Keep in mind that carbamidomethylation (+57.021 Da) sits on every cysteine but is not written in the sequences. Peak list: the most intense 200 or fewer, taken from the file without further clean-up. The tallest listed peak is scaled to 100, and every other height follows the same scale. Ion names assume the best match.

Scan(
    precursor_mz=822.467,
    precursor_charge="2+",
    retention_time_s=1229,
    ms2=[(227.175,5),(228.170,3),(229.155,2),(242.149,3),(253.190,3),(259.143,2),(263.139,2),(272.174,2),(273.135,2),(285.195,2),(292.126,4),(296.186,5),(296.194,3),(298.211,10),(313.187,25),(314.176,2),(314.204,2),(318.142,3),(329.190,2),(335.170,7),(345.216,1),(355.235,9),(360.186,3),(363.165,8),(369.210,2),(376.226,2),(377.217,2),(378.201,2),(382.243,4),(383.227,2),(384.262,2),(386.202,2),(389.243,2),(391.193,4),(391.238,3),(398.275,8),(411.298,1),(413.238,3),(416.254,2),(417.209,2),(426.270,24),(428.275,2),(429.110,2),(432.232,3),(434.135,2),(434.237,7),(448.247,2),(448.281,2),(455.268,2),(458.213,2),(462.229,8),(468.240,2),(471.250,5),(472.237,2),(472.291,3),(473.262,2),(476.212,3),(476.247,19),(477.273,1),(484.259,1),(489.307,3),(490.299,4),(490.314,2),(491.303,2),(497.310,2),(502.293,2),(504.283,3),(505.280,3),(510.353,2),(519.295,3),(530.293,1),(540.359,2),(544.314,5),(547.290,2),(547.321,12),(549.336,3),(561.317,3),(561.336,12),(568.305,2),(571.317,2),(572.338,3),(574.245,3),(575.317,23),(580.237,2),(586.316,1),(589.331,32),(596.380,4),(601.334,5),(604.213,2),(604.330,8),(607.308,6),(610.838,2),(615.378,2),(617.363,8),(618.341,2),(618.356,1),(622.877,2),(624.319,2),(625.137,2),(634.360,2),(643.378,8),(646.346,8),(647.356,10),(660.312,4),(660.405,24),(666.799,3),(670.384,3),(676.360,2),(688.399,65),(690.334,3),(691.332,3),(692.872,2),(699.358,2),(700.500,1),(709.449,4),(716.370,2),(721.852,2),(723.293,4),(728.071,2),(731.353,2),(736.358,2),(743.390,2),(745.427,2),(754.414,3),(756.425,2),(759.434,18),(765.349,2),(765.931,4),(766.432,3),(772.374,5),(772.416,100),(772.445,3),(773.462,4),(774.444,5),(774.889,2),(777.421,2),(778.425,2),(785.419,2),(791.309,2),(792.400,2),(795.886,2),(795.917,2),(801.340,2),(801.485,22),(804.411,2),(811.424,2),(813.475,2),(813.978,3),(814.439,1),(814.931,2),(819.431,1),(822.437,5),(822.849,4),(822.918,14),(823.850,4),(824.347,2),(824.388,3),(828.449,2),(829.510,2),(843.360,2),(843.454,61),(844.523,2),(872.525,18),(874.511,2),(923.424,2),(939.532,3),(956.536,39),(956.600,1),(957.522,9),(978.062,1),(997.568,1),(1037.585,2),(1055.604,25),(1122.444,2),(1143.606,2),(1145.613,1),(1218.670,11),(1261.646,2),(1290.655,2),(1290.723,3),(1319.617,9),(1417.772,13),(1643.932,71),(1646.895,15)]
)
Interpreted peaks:
227.175	b2
242.149	int(LAG)
263.139	int(YV)
292.126	int(GAY)
298.211	b3
313.187	int(LAGA)
355.235	b4
363.165	int(AGAY)
378.201	y8-NH3^2
389.243	y3
398.275	a5
426.270	b5
519.295	y11-H2O^2
561.336	a6
571.317	b6-H2O
586.316	y6-H2O
589.331	b6
601.334	y12-NH3^2
604.330	y6
660.405	a7
670.384	b7-H2O
688.399	b7
754.414	y8-H2O
765.931	y16^2
766.432	y16^2 13C
772.416	y8
801.485	b8
813.475	precursor-H2O^2
813.978	precursor-H2O^2 13C
843.454	y9
844.523	a9
872.525	b9
956.536	y10
1037.585	y11-H2O
1055.604	y11
1218.670	y12
1417.772	y15
1643.932	precursor
Proposed peptides:
* ILAGAYVLAPAGASLEK - confident, 99%
Elemental formula: C76H126N18O22
Calculated mass: 1642.9294 Da
Intensity explained: 57%
Bonds covered: 11 of 16
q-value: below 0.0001
Protein: CinA-like protein (Amuc_0430, B2UNF6)
Residues: 241-257
Species: Akkermansia muciniphila
Order not shown by the fragments: P10-A11, G12-S14, L15-K17

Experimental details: Sample: Akkermansia muciniphila ATCC BAA-835. The sample: strain: ATCC BAA-835; treatment: monoculture; medium: BHI base medium; material: cell pellet; time: 24 h. For digestion, trypsin was used. The peptides were measured on timsTOF Pro.